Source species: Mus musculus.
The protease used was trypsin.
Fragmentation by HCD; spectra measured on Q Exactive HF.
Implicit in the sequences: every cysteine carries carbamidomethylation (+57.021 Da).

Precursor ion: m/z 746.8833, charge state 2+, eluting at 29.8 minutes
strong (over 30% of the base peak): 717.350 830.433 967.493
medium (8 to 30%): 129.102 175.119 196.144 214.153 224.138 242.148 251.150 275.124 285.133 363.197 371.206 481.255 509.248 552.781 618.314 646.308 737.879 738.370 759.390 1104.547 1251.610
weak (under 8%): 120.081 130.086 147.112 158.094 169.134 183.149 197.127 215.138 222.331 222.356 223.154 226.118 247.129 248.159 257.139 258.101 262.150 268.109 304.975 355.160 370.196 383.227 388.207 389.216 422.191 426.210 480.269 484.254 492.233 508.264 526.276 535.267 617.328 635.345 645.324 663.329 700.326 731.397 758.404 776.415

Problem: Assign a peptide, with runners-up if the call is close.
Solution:
#1 QLFHHLPQETSR 99%

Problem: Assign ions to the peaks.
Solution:
mz,ion
120.081,immonium F
158.094,y1-NH3
175.119,y1
214.153,a2
223.154,internal-HL-CO
224.138,b2-H2O
226.118,internal-PQ
242.148,b2
247.129,internal-HH-CO
251.150,internal-HL
257.139,internal-FH-CO
262.150,y2
275.124,internal-HH
285.133,internal-FH
355.160,internal-PQE
363.197,y3
371.206,b3-H2O
388.207,internal-HHL
389.216,b3
422.191,internal-FHH
484.254,y8++
492.233,y4
508.264,b4-H2O
509.248,b4-NH3
526.276,b4
552.781,y9++
645.324,b5-H2O
646.308,b5-NH3
663.329,b5
700.326,y6-NH3
717.350,y6
737.879,prec-H2O++
738.370,prec-NH3++
758.404,b6-H2O
759.390,b6-NH3
776.415,b6
830.433,y7
967.493,y8
1104.547,y9
1251.610,y10

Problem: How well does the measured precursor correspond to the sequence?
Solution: Taking 746.8864 as the calculated m/z, the error equals -4.2 ppm.